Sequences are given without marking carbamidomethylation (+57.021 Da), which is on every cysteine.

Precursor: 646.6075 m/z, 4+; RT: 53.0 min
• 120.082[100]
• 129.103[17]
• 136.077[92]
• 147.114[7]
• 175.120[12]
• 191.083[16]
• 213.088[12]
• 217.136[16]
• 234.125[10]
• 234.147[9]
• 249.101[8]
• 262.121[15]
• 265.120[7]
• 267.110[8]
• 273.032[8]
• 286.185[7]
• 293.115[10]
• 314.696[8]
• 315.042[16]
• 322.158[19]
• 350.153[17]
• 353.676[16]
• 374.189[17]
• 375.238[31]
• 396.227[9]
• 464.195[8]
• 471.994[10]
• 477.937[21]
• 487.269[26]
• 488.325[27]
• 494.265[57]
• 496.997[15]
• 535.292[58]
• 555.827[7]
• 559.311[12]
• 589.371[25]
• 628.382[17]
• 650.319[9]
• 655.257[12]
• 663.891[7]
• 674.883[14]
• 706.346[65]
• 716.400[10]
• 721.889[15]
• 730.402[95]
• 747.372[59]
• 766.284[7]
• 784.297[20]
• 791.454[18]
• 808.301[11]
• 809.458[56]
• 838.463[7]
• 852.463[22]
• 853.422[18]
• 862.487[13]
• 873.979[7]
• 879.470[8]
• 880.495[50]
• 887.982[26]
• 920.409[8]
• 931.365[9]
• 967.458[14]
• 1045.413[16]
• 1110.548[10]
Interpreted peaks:
175.120: y1
375.238: y3
488.325: y4
589.371: y5
809.458: y7
880.495: y8
350.153: b2
464.195: b3
730.402: b11²⁺
487.269: b11³⁺
852.463: b13²⁺
887.982: b14²⁺
286.185: y5-H2O²⁺
628.382: y6-H2O
314.696: y6-H2O²⁺
791.454: y7-H2O
396.227: y7-H2O²⁺
862.487: y8-H2O
721.889: b11-NH3²⁺
879.470: b14-NH3²⁺
322.158: a2
120.082: F immonium
136.077: Y immonium
Proposed peptide: YWNKLQTLRQQPFAYGTLTVR
Conf.: fairly confident, 90%
Explained intensity: 51%; Backbone bonds with an ion: 9 of 20; From protein: 4'-phosphopantetheine phosphatase (PANK4, Q9NVE7); Position in protein: 484-504

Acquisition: The biological material was derived from Homo sapiens. The peptides come from proteins digested with trypsin. Ions fragmented via HCD.